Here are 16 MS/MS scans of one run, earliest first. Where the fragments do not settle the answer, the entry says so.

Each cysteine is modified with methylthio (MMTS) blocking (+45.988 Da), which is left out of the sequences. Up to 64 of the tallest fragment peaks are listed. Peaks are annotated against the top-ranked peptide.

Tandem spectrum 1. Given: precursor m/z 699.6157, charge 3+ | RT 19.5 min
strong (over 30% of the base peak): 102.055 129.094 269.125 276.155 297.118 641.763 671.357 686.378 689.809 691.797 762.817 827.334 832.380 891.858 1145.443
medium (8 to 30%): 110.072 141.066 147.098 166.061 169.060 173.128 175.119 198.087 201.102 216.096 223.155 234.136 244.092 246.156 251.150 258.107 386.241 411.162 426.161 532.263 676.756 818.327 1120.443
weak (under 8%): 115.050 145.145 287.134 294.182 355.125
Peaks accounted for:
276.16: y2 +KE
532.26: y5 +GAQ
832.38: y9
641.76: y15^2
762.82: y19^2
827.33: y20^2 +E
891.86: y21^2 +E
244.09: b3 +EGG
818.33: y20-H2O^2
169.06: b2-H2O
297.12: b4-H2O
426.16: b5-H2O
102.06: a1
216.10: a3
258.11: internal-GAE
Possible sequences:
- EGGAEEGGGAGGGGAEGGGEGAQKE plus a sodium ion in place of a proton (+21.982 Da), site not determined, 40%
- anything else, 60%

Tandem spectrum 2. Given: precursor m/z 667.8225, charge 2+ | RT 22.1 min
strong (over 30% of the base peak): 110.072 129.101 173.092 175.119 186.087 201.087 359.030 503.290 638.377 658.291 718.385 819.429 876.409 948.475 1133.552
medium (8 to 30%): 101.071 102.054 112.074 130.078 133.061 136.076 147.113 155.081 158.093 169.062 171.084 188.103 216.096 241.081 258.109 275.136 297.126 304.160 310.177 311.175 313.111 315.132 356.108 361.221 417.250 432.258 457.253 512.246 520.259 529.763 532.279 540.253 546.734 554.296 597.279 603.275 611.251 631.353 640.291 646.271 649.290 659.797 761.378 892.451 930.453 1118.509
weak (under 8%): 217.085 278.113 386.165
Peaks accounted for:
175.12: y1 +R
361.22: y3 +SV
432.26: y4 +A
503.29: y5 +A
631.35: y6 +Q
718.39: y7 +S
819.43: y8 +T
948.48: y9 +E
1133.55: y11 +GQ
201.09: b2 +AE
258.11: b3 +G
386.17: b4 +Q
158.09: y1-NH3
930.45: y9-H2O
529.76: y10-H2O^2
173.09: a2
186.09: internal-GQ
188.10: internal-SQ-CO
216.10: internal-SQ
315.13: internal-EGQ
101.07: imm Q
102.05: imm E
Possible sequences:
- AEGQETSQAASVR picked at isotope +1, 99%
Matched intensity: 49% | Taxon: Gallus gallus | Stretches of unproven order: A1-E2, S11-V12

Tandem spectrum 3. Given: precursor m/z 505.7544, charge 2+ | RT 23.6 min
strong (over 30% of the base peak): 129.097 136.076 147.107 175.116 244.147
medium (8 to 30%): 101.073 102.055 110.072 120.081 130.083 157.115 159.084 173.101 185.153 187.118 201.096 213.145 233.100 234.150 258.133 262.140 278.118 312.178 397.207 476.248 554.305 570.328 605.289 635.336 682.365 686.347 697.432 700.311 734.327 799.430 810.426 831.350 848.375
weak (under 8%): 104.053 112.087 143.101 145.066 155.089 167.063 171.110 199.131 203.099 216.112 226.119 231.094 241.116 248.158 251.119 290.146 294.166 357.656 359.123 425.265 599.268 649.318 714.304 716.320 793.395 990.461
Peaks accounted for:
175.12: y1 +R
312.18: y2 +H
425.27: y3 +I
554.31: y4 +E
682.37: y5 +Q
810.43: y6 +Q
294.17: y2-H2O
793.40: y6-NH3
397.21: y6-NH3^2
102.06: imm E
110.07: imm H
112.09: imm R-NH3
Possible sequences:
- AEQQEIHR, 95%
Matched intensity: 19% | Taxon: Gallus gallus | Stretches of unproven order: A1-E2

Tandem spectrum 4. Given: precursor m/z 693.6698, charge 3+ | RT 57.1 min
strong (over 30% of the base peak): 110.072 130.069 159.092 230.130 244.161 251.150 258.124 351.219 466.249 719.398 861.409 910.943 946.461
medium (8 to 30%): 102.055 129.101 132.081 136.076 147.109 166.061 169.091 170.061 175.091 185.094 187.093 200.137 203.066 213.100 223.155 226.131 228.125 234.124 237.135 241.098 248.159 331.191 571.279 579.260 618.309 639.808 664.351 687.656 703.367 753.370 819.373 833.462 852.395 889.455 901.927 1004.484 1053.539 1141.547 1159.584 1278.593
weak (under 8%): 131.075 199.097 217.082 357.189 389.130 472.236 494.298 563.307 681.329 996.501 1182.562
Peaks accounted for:
244.16: y2 +PK
331.19: y3 +S
618.31: y6 +GTE
889.46: y9 +GIT
1004.48: y10 +D
1141.55: y11 +H
571.28: y11^2
1278.59: y12 +H
639.81: y12^2
753.37: y14^2 +VQ
861.41: y16^2 +SE
910.94: y17^2 +V
946.46: y18^2 +A
258.12: b2 +WA
357.19: b3 +V
129.10: y1-H2O
852.40: y16-H2O^2
901.93: y17-H2O^2
230.13: a2
687.66: parent-NH3^3
185.09: internal-SP
217.08: internal-SE
102.06: imm E
110.07: imm H
159.09: imm W
Possible sequences:
- WAVSEVQHHDGITGTESPK picked at isotope +1, 99%
Matched intensity: 45% | Taxon: Gallus gallus | Stretches of unproven order: S4-E5, V6-Q7, G11-T13, G14-E16, P18-K19

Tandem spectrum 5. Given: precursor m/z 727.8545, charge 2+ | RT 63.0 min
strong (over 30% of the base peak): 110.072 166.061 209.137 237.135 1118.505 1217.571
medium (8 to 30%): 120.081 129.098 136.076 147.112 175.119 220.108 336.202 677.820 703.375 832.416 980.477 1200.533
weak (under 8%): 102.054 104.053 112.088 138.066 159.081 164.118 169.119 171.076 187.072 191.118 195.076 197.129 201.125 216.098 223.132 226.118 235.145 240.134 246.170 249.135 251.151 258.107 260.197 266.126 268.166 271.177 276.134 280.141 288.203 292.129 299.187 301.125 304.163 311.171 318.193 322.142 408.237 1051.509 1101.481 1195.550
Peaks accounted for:
175.12: y1 +R
288.20: y2 +L
703.38: y5 +FMH
832.42: y6 +E
1118.51: y9 +GND
1217.57: y10 +V
677.82: y11^2 +H
237.14: b2 +VH
336.20: b3 +V
271.18: y2-NH3
408.24: y3-NH3
1101.48: y9-NH3
318.19: b3-H2O
209.14: a2
251.15: internal-HL
102.05: imm E
104.05: imm M
110.07: imm H
112.09: imm R-NH3
120.08: imm F
Possible sequences:
- VHVGNDEFMHLR picked at isotope +1, 99%
Matched intensity: 67% | Taxon: Gallus gallus | Stretches of unproven order: G4-D6, F8-H10

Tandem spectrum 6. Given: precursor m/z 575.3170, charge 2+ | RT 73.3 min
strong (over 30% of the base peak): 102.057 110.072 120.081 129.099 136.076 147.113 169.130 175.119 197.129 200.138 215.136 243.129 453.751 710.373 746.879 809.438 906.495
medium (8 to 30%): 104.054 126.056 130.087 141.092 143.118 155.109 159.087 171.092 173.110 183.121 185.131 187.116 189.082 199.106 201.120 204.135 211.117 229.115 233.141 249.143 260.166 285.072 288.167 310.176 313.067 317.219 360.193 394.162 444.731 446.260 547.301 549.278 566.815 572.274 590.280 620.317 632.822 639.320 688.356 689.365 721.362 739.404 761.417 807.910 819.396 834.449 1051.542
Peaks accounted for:
147.11: y1 +K
204.14: y2 +G
317.22: y3 +L
446.26: y4 +E
710.37: y6 +YT
809.44: y7 +V
906.50: y8 +P
453.75: y8^2
130.09: y1-NH3
360.19: internal-PVY
394.16: internal-YTE
590.28: internal-PVYTE
102.06: imm E
136.08: imm Y
Possible sequences:
- LEPVYTELGK picked at isotope +1, 99%
Matched intensity: 29% | Stretches of unproven order: L1-E2, Y5-T6

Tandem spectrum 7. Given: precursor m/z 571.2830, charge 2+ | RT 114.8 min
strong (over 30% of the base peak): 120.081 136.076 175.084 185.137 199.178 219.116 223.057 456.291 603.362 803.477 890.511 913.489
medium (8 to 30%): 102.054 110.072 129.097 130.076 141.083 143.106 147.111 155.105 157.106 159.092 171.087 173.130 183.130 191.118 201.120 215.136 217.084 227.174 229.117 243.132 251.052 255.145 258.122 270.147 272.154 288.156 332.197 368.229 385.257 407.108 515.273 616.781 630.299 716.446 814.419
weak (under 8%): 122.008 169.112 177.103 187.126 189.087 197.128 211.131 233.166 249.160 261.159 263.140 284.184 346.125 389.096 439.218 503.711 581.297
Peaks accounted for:
385.26: y3 +PLR
456.29: y4 +A
603.36: y5 +F
716.45: y6 +I
803.48: y7 +S
890.51: y8 +S
251.05: b2 +TC
368.23: y3-NH3
407.11: b4-H2O
223.06: a2
270.15: internal-SSI-H2O
288.16: internal-SSI
332.20: internal-IFA
120.08: imm F
Possible sequences:
- TCSSIFAPLR picked at isotope +1, 99%
Matched intensity: 37% | Taxon: Gallus gallus | Stretches of unproven order: T1-C2, P8-R10

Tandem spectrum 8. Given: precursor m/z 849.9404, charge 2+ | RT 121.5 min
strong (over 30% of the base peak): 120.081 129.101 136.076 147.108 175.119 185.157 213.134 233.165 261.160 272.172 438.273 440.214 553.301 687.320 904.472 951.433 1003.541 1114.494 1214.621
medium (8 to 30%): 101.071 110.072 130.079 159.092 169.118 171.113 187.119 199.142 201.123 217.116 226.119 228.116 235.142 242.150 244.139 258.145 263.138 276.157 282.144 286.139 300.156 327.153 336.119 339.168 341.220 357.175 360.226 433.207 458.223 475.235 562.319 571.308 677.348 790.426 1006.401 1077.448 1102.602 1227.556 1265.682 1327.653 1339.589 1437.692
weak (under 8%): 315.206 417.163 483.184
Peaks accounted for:
562.32: y5
677.35: y6 +D
790.43: y7 +L
904.47: y8 +N
1003.54: y9 +V
1102.60: y10 +V
1265.68: y11 +Y
261.16: b2 +FL
433.21: b4 +GD
129.10: y1-H2O
233.17: a2
286.14: internal-LGD
336.12: internal-GDY
101.07: imm Q
120.08: imm F
136.08: imm Y
Possible sequences:
- FLGDYVVNLDSSQLK picked at isotope +1, 99%
Matched intensity: 34% | Taxon: Gallus gallus | Stretches of unproven order: F1-L2, G3-D4, S11-K15

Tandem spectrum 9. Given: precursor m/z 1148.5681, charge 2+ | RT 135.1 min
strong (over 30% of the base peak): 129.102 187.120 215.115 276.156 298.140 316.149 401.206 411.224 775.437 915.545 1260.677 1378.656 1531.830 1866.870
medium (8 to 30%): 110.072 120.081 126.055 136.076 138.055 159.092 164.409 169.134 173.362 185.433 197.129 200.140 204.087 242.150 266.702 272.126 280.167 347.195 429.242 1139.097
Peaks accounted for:
276.16: y2 +KE
347.20: y3 +A
775.44: y7
1260.68: y11
1531.83: y14 +GTI
1866.87: y17 +ADC
316.15: b3 +DVT
429.24: b4 +I
298.14: b3-H2O
411.22: b4-H2O
200.14: internal-AK
401.21: internal-TIAD
120.08: imm F
Possible sequences:
- DVTIADCGTIEVEKPFAIAKE picked at isotope +1, 90%
Matched intensity: 53% | Stretches of unproven order: D1-T3, A5-C7, G8-I10, E11-K14, P15-I18, K20-E21

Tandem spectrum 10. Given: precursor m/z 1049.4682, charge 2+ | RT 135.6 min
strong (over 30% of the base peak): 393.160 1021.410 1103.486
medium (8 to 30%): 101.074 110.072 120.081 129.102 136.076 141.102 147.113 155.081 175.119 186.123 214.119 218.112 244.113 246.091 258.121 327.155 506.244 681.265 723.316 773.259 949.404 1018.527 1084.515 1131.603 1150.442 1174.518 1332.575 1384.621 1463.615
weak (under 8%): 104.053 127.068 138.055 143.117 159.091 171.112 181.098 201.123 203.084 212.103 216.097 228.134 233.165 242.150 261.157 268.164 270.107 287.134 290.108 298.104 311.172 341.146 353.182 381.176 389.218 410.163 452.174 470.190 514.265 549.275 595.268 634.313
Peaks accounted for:
147.11: y1 +K
595.27: y5
723.32: y7 +GA
949.40: y9 +PE
1103.49: y11 +PG
1174.52: y12 +A
1332.58: y14 +GT
1463.62: y15 +M
246.09: b2 +NM
393.16: b3 +F
506.24: b4 +L
634.31: b5 +Q
129.10: y1-H2O
201.12: y2-NH3
155.08: internal-PG
242.15: internal-LQ
341.15: internal-GPEG
381.18: internal-PGPE
389.22: internal-FLQ
104.05: imm M
120.08: imm F
Possible sequences:
- NMFLQMGTAPGPEGACDLAK picked at isotope +1, 99%
Matched intensity: 48% | Taxon: Gallus gallus | Stretches of unproven order: N1-M2, G7-T8, P10-G11, P12-E13, G14-A15, C16-A19

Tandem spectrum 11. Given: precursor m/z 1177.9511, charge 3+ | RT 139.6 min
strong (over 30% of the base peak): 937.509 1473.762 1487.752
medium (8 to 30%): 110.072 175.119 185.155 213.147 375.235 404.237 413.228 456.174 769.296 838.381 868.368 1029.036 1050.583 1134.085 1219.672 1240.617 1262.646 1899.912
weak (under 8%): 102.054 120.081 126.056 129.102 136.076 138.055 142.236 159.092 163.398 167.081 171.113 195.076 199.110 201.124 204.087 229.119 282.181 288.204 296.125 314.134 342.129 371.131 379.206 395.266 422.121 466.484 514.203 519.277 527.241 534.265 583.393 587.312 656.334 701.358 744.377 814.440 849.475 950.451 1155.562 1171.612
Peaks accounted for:
519.28: y5
656.33: y6 +H
937.51: y9 +PAL
1050.58: y10 +I
1473.76: y14
849.48: b8
1219.67: b11 +LWA
1029.04: b18^2
1240.62: b22^2
129.10: y1-H2O
395.27: b4-H2O
1171.61: parent-NH3^3
282.18: internal-IPA
514.20: internal-HFND
534.27: internal-PALHD
102.05: imm E
110.07: imm H
120.08: imm F
159.09: imm W
Possible sequences:
- VILSLEHGLWAPNLHFNDPNPDIPALHDGSLK picked at isotope +2, 60%
- anything else, 40%

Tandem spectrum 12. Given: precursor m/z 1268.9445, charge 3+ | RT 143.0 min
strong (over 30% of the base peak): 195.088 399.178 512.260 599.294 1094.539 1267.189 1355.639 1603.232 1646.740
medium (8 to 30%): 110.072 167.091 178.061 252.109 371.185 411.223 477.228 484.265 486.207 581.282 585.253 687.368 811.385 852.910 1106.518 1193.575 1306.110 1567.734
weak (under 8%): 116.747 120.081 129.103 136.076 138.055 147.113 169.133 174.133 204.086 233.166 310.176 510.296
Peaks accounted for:
147.11: y1 +K
310.18: y2 +Y
411.22: y3 +T
510.30: y4 +V
811.39: y7 +GDE
1094.54: y10 +PVS
195.09: b2 +GH
252.11: b3 +G
399.18: b4 +F
512.26: b5 +I
599.29: b6 +S
852.91: b17^2
1306.11: b25^2
1355.64: b26^2 +V
129.10: y1-H2O
581.28: b6-H2O
167.09: a2
371.19: a4
484.27: a5
585.25: internal-PVSGDE
110.07: imm H
120.08: imm F
136.08: imm Y
Possible sequences:
- GHGFISPADGGPDIFVHISDIEGEYVPVSGDEVTYK picked at isotope +1, 90%
Matched intensity: 66% | Taxon: Gallus gallus | Stretches of unproven order: G1-H2, P7-H17, I18-Y25, P27-S29, G30-E32

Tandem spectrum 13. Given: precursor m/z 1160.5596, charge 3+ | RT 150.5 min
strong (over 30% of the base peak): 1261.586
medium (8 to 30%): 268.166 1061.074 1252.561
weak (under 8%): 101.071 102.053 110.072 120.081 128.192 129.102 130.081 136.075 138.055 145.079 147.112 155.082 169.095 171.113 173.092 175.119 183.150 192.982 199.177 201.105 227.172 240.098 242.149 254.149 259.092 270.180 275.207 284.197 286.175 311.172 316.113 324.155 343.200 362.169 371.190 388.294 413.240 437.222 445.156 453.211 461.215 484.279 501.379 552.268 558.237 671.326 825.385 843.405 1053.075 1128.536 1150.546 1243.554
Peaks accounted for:
147.11: y1 +K
275.21: y2 +K
388.29: y3 +L
501.38: y4 +I
1128.54: y9
1243.55: y10 +D
1261.59: y21^2
173.09: b2 +AT
286.18: b3 +I
843.41: b8
129.10: y1-H2O
155.08: b2-H2O
268.17: b3-H2O
825.39: b8-H2O
171.11: internal-IG
227.17: internal-II
259.09: internal-EE
284.20: internal-IIG
316.11: internal-GEE
324.16: internal-PPE
413.24: internal-IIGE
445.16: internal-GEEE
552.27: internal-PPEEV
102.05: imm E
136.08: imm Y
Possible sequences:
- ATIIGEEELPPEEVNEELIEDGYCEEILKK picked at isotope +2, 90%
Matched intensity: 64% | Stretches of unproven order: A1-T2, I4-E8, P10-E20, G22-E26

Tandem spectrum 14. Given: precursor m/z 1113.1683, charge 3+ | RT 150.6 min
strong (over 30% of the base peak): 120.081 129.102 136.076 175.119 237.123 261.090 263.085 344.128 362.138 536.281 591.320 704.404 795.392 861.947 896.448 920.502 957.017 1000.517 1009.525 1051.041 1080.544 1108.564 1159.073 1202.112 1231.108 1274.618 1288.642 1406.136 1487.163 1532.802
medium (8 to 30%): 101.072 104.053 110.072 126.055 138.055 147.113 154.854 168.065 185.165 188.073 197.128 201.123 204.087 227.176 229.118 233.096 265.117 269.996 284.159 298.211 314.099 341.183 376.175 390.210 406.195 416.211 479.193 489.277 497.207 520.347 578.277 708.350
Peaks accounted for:
175.12: y1 +R
536.28: y4 +PYT
708.35: y6 +TA
795.39: y7 +S
896.45: y8 +T
1009.53: y9 +L
1080.54: y10 +A
1288.64: y12 +AH
957.02: y18^2
1000.52: y19^2 +S
1051.04: y20^2 +T
1108.56: y21^2 +D
1159.07: y22^2 +T
1231.11: y24^2 +GS
1274.62: y25^2 +S
1406.14: y27^2 +CN
261.09: b2 +ME
362.14: b3 +T
344.13: b3-H2O
233.10: a2
197.13: internal-PV
237.12: internal-TY-CO
265.12: internal-TY
284.16: internal-SPV
104.05: imm M
110.07: imm H
136.08: imm Y
Possible sequences:
- METYCNSGSTDTSPVIESVAHALTSTAPYTR picked at isotope +2, 98%
Matched intensity: 58% | Stretches of unproven order: M1-E2, C5-N6, G8-S9, P14-V19, A20-H21, T26-A27, P28-T30

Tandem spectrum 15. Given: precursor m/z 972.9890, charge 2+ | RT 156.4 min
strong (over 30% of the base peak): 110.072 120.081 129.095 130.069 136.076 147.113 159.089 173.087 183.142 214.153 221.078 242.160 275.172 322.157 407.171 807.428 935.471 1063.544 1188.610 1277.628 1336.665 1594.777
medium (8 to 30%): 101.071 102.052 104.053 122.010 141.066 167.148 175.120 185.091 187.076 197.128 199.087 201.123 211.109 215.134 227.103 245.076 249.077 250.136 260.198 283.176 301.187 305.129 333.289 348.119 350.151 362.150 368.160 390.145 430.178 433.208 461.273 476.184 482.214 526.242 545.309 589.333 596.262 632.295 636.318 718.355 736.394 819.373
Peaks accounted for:
147.11: y1 +K
275.17: y3 +GA
461.27: y5 +SV
589.33: y6 +Q
736.39: y7 +F
807.43: y8 +A
1063.54: y10 +QQ
1277.63: y12 +DV
350.15: b2 +WY
407.17: b3 +G
201.12: y2-NH3
322.16: a2
368.16: internal-YGF
433.21: internal-GFLD
101.07: imm Q
120.08: imm F
136.08: imm Y
159.09: imm W
Possible sequences:
- WYGFLDVQQAFQSVGAK picked at isotope +1, 99%
Matched intensity: 37% | Stretches of unproven order: W1-Y2, F4-L5, D6-V7, S13-V14, G15-A16

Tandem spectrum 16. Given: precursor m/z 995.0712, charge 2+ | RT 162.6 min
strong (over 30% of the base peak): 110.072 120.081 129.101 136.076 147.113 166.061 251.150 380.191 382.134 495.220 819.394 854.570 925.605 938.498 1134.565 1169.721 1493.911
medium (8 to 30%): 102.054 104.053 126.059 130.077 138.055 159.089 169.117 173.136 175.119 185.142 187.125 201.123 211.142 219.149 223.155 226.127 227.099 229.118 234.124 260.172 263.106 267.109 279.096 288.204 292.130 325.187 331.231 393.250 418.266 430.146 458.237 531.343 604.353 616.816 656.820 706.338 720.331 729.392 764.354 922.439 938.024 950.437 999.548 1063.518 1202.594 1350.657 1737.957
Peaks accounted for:
147.11: y1 +K
331.23: y3 +AL
531.34: y5 +SI
854.57: y8 +PLI
925.61: y9 +A
1169.72: y11 +ML
1493.91: y14 +PQV
1737.96: y16 +ED
938.02: y17^2 +H
251.15: b2 +IH
380.19: b3 +E
495.22: b4 +D
720.33: b6 +PQ
819.39: b7 +V
950.44: b8 +M
1063.52: b9 +L
1134.57: b10 +A
729.39: b13^2 +PLI
129.10: y1-H2O
223.16: a2
922.44: a8
201.12: internal-IS
211.14: internal-PL
267.11: internal-HE
325.19: internal-PQV
382.13: internal-HED
102.05: imm E
104.05: imm M
110.07: imm H
Possible sequences:
- IHEDPQVMLAPLISIALK picked at isotope +1, 98%
Matched intensity: 59% | Stretches of unproven order: P5-Q6, P11-I13, S14-I15, A16-L17

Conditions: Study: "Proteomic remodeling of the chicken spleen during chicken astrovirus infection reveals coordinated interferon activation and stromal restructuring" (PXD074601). The sample was prepared from Gallus gallus. Sample details: strain: specific-pathogen-free White Leghorn; material: spleen; time: 4 days post-infection. The proteins had been digested by trypsin. The mass spectrometer was Q Exactive.